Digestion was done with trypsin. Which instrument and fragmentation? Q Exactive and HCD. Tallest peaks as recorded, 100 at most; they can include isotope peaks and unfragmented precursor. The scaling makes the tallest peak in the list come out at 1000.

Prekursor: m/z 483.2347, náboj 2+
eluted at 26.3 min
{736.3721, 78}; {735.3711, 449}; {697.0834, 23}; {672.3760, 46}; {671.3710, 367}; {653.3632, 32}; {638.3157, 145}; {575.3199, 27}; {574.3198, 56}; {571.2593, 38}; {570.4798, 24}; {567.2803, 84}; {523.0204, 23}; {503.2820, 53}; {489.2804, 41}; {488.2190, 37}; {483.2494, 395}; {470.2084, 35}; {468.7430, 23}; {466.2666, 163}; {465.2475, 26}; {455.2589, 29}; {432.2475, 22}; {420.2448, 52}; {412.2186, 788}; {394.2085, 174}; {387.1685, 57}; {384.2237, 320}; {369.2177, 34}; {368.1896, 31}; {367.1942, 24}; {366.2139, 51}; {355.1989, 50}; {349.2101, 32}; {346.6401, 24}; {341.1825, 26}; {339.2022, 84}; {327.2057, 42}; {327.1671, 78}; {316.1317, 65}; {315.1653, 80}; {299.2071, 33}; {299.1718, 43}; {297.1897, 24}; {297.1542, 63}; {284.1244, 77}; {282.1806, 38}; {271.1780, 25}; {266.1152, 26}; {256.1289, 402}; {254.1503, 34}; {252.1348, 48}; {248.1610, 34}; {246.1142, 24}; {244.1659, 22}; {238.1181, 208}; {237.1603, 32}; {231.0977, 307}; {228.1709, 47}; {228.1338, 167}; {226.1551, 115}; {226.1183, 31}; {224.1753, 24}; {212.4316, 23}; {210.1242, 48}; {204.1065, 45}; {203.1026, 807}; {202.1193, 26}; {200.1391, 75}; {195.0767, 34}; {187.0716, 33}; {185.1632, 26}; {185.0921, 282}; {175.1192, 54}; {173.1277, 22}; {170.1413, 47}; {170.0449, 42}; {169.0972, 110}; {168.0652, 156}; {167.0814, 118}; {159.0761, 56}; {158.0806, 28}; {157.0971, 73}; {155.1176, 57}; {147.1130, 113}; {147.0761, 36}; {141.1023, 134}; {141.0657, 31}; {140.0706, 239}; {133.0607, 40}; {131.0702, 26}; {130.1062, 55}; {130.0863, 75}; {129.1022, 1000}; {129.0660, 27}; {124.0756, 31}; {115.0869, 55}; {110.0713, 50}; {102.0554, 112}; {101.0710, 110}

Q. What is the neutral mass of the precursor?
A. M = (m/z − 1.00728) × 2 = 964.455 Da.

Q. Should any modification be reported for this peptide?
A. Yes, namely oxidation on M5.

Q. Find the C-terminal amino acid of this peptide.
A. K = lysine.

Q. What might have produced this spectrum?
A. TEPAM(ox)ATTK (very high, 99%)

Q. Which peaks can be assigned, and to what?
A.
m/z 102.0554: immonium E
m/z 129.1022: y1-H2O
m/z 130.0863: y1-NH3
m/z 130.1062: y1-H2O 13C
m/z 147.1130: y1
m/z 203.1026: a2
m/z 204.1065: a2 13C
m/z 231.0977: b2
m/z 248.1610: y2
m/z 316.1317: internal-PAM(ox)
m/z 349.2101: y3
m/z 368.1896: y7^2+
m/z 387.1685: internal-PAM(ox)A
m/z 420.2448: y4
m/z 488.2190: internal-PAM(ox)AT
m/z 503.2820: y5-CH4SO
m/z 567.2803: y5
m/z 574.3198: y6-CH4SO
m/z 575.3199: y6-CH4SO 13C
m/z 638.3157: y6
m/z 671.3710: y7-CH4SO
m/z 672.3760: y7-CH4SO 13C
m/z 735.3711: y7
m/z 736.3721: y7 13C

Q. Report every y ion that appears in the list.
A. y1, y2, y3, y4, y5, y6 and y7.

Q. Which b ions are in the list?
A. b2.

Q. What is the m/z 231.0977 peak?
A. m/z 231.0977 is b2: the first 2 residues (TE), charge 1+.